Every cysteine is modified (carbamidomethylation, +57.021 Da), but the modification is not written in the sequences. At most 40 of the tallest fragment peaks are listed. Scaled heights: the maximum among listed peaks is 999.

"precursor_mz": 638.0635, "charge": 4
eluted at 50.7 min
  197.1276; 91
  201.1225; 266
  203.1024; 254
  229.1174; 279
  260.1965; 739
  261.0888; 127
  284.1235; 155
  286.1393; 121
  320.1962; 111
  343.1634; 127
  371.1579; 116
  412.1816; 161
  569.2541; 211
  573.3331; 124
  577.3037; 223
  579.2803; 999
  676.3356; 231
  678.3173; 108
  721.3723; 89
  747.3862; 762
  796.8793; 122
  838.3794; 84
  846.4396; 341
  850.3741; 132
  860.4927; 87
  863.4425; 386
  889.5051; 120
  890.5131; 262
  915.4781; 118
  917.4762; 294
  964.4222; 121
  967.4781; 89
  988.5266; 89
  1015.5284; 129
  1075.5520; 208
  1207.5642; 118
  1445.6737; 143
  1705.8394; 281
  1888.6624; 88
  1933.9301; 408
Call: ATESGGIDLLFHTNTESGKTDDLK (high, 90%)
PTMs: none
Formula: C108H173N29O42
Calculated monoisotopic mass: 2548.2293 Da
Precursor error: -1.7 ppm
Matched intensity: 30%
Bonds covered: 7 of 23
Protein match: General stress protein FMN-binding split barrel domain-containing protein (SMACR_00802, A0A8S8ZZU6)
Position in protein: 121-144
Organism: Sordaria macrospora
Precursor neutral mass: 2548.225 Da
Peptide ends: one end was not made by the enzyme
Residues whose order the peaks leave open: A1-I7, D8-L9, H12-T13, N14-E16, S17-D22, L23-K24
Peak identities: 260.20 -> y2, 284.12 -> b3-H2O, 286.14 -> int. GID, 371.16 -> b4-H2O, 796.88 -> y14(2+), 863.44 -> y8, 967.48 -> y17(2+), 1207.56 -> y11, 1445.67 -> y13, 1705.84 -> y15, 1933.93 -> y17

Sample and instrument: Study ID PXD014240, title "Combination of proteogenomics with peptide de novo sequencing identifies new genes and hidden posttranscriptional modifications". This one is from Sordaria macrospora. enzyme=trypsin.